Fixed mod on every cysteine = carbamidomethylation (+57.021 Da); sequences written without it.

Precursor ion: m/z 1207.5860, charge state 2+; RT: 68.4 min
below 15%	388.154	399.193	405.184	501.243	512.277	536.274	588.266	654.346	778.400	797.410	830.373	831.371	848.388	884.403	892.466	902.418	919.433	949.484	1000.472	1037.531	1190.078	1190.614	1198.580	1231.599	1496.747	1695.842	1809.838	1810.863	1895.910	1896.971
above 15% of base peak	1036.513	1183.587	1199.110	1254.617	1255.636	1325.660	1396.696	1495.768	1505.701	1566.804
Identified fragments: 388.15 b(3)-17, 405.18 b(3), 501.24 b(4)-17, 588.27 b(5)-17, 778.40 y(6), 830.37 b(7)-18, 831.37 b(7)-17, 848.39 b(7), 892.47 y(7), 919.43 b(8), 949.48 y(8), 1000.47 b(9)-18, 1036.51 y(9), 1183.59 y(10), 1198.58 parent-18^2+, 1231.60 b(12), 1254.62 y(11), 1325.66 y(12), 1396.70 y(13), 1495.77 y(14), 1505.70 b(15)-17, 1566.80 y(15), 1695.84 y(16)
Best match: QFELSNEAVAAAFSGNLEDFVR, probability 99%
Modifications: none
Backbone bonds with an ion: 12 of 21
From protein: Proteasomal ubiquitin receptor ADRM1 homolog (Rpn13, Q7K2G1)
Protein's organism: Drosophila melanogaster
Order not fixed by the main ion series: Q1-E3, L4-N6, L17-R22

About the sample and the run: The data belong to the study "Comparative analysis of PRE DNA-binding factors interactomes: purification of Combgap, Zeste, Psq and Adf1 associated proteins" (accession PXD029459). Derived from Drosophila melanogaster. Peptides were generated by digestion with trypsin. Acquisition instrument: Orbitrap Fusion Lumos.